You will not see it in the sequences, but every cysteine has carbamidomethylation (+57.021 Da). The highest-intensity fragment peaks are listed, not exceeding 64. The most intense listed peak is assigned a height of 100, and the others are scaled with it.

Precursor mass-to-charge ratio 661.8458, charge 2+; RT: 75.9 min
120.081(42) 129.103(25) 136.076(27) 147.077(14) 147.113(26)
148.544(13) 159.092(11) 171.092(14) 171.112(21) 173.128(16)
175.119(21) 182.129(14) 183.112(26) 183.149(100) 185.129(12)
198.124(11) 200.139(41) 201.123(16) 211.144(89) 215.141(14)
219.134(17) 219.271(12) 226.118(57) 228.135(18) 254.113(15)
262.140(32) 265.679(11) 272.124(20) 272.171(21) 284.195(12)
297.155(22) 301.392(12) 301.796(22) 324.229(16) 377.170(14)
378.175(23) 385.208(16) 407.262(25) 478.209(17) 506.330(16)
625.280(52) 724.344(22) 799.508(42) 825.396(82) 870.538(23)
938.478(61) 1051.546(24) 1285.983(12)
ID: SSPLITVFTDDK, secure
Modifications: none
Formula: C59H95N13O21
Monoisotopic mass: 1321.6765 Da
Precursor error: +0.4 ppm
Matched intensity: 38%
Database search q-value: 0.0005
Cleavage: one end was not made by the enzyme
Matched peaks: 120.081 (imm F), 129.103 (y1-H2O+), 147.077 (a2+), 147.113 (y1+), 254.113 (b3-H2O+), 262.140 (y2+), 272.124 (b3+), 324.229 (internal-PLI), 377.170 (y3+), 385.208 (b4+), 478.209 (y4+), 625.280 (y5+), 724.344 (y6+), 825.396 (y7+), 938.478 (y8+), 1051.546 (y9+)

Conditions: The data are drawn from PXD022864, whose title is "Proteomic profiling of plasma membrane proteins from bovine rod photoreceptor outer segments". The study covers Bos taurus and Mus musculus. Experimental condition: material: retina serial section; section number: 3. The digestion used trypsin. The mass spectrometer used was Q Exactive HF, with HCD as the fragmentation method.